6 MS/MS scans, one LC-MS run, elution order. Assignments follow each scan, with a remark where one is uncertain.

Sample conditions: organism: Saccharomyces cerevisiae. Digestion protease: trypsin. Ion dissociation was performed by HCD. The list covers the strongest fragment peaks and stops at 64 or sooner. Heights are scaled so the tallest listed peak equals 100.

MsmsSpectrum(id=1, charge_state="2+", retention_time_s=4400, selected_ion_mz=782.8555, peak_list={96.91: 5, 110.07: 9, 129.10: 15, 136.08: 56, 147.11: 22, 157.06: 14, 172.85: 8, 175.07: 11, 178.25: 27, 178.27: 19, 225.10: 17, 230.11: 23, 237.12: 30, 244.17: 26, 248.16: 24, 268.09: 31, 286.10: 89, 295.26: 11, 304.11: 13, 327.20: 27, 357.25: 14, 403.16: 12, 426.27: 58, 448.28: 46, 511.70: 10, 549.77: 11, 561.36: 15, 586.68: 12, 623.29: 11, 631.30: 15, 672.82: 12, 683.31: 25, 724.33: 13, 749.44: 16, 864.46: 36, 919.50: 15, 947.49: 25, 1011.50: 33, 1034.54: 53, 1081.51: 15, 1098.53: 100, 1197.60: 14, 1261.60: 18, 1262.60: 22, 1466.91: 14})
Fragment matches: 147.11 [y1]; 248.16 [y2]; 448.28 [y4]; 561.36 [y5]; 749.44 [y7]; 864.46 [y8]; 1011.50 [y9]; 1098.53 [y10]; 549.77 [y10(2+)]; 1261.60 [y11]; 631.30 [y11(2+)]; 304.11 [b3]; 129.10 [y1-18]; 1034.54 [y10-64]; 1081.51 [y10-17]; 1197.60 [y11-64]; 672.82 [y12-18(2+)]; 286.10 [b3-18]; 175.07 [a2]; 136.08 [imm. Y]; 1262.60 [y11 13C]
Assignment: DSTYSM[Oxidation]S[Formyl]STLSLTK
Confidence in the match: 85%
Mods: oxidation on M6 and formylation on S7
Chemical formula: C64H105N15O28S
Observed mass: 1563.696 Da

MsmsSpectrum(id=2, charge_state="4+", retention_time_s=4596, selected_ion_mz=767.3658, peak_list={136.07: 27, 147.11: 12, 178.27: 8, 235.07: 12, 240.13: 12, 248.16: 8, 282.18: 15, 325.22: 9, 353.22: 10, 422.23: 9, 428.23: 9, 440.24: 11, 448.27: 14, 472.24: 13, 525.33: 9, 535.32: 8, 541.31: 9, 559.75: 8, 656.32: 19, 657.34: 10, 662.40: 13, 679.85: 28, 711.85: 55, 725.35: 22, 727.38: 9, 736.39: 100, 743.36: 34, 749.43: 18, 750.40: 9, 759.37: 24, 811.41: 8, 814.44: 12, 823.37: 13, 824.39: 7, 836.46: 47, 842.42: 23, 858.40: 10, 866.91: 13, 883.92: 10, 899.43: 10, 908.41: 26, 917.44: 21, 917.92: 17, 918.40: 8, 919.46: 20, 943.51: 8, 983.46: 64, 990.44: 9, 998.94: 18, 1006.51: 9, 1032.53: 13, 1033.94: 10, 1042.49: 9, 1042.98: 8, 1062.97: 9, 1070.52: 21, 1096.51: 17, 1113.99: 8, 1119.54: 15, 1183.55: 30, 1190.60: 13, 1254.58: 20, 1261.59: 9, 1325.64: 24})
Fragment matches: 147.11 [y1]; 248.16 [y2]; 448.27 [y4]; 662.40 [y6]; 749.43 [y7]; 836.46 [y8]; 1070.52 [y10]; 428.23 [b4]; 541.31 [b5]; 656.32 [b6]; 743.36 [b7]; 842.42 [b8]; 472.24 [b9(2+)]; 823.37 [b15(2+)]; 866.91 [b16(2+)]; 917.44 [b17(2+)]; 998.94 [b18(2+)]; 1042.49 [b19(2+)]; 1254.58 [y23-18(2+)]; 725.35 [b7-18]; 858.40 [b16-17(2+)]; 908.41 [b17-18(2+)]; 990.44 [b18-17(2+)]; 1033.94 [b19-17(2+)]; 136.07 [imm. Y]
Assignment: RDGVLDSVTDQDSK[Methyl]DSTYSM[Oxidation]SSTLSLTK
Confidence in the match: 40%
Not ruled out: RDGVLDSVTD[Methyl]QDSKDSTYSM[Oxidation]SSTLSLTK, 15%; RDGVLDSVTDQD[Methyl]SKDSTYSM[Oxidation]SSTLSLTK, 15%; RDGVLDSVTDQDSKD[Methyl]STYSM[Oxidation]SSTLSLTK, 15%
Observed mass: 3065.434 Da

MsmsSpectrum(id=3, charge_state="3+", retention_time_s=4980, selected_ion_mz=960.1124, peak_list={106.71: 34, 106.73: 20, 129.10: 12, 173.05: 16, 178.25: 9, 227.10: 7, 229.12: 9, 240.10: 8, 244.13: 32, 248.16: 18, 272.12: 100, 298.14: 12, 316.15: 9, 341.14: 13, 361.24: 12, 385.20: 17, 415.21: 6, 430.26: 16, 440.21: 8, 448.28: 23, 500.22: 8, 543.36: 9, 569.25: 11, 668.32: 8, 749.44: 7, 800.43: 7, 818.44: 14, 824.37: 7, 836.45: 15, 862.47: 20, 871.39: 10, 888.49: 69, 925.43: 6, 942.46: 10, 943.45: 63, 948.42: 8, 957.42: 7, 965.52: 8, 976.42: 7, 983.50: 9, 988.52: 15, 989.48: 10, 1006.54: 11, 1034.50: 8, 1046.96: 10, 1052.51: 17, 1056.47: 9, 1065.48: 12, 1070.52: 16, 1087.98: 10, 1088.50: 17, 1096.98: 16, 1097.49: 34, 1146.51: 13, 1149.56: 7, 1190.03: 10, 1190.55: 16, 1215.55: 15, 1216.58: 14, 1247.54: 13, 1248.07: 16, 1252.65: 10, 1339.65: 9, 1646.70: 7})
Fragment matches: nothing assigned
Assignment: not identified
Observed mass: 2877.315 Da

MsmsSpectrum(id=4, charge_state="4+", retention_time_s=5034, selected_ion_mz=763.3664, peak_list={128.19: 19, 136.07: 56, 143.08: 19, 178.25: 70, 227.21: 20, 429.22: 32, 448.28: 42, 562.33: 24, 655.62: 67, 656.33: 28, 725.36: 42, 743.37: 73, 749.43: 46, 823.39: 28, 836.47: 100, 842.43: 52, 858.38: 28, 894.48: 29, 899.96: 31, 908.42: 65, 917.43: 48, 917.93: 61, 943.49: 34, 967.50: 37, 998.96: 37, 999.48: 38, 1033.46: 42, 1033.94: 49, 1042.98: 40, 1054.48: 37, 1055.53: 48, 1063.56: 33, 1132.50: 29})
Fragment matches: nothing assigned
Assignment: unidentified
Observed mass: 3049.436 Da

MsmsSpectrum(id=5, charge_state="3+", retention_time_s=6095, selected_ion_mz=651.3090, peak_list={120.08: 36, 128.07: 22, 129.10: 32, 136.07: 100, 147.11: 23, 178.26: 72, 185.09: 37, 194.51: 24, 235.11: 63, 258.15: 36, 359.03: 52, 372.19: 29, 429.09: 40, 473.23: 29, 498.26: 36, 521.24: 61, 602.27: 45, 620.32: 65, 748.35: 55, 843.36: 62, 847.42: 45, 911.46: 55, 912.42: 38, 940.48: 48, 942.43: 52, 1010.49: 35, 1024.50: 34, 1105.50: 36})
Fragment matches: 147.11 [y1]; 521.24 [y4]; 620.32 [y5]; 847.42 [y7]; 1010.49 [y8]; 843.36 [b8]; 942.43 [b9]; 1105.50 [b10]; 372.19 [y3-18]; 136.07 [imm. Y]
Assignment: PAPM[Oxidation]ISDDVYNIVMENK
Confidence in the match: 85%
Mods: oxidation on M4
Chemical formula: C84H134N20O29S2
Observed mass: 1950.905 Da

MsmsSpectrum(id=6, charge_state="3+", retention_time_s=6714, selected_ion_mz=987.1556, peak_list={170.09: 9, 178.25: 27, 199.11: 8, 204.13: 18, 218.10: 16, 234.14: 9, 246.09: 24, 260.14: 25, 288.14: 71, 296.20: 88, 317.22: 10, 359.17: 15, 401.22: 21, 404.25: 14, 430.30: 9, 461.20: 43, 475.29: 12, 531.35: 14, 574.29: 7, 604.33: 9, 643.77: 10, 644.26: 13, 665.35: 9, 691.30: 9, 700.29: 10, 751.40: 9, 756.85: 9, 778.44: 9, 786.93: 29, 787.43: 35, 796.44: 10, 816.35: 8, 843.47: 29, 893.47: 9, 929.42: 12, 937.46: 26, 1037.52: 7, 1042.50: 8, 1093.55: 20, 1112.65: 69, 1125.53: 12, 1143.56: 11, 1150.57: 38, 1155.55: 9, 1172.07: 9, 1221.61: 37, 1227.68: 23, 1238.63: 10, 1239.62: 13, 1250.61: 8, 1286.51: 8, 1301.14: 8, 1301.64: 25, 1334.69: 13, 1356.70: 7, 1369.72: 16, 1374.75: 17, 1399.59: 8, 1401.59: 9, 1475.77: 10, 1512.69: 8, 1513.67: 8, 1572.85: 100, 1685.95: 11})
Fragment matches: 234.14 [y2]; 404.25 [y4]; 475.29 [y5]; 604.33 [y6]; 751.40 [y7]; 937.46 [y9]; 1093.55 [y11]; 1150.57 [y12]; 1221.61 [y13]; 1334.69 [y14]; 1250.61 [y25(2+)]; 1301.14 [y26(2+)]; 246.09 [b2]; 359.17 [b3]; 1286.51 [b12]; 1399.59 [b13]; 1512.69 [b14]; 816.35 [b8-17]; 218.10 [a2]; 1301.64 [y26(2+) 13C]
Assignment: NMITGTSQADC[Propionamide]AILIIAGGVGEFEAGISK + a sodium ion in place of a proton (+21.982 Da) (site open)
Confidence in the match: 40%
Observed mass: 2958.445 Da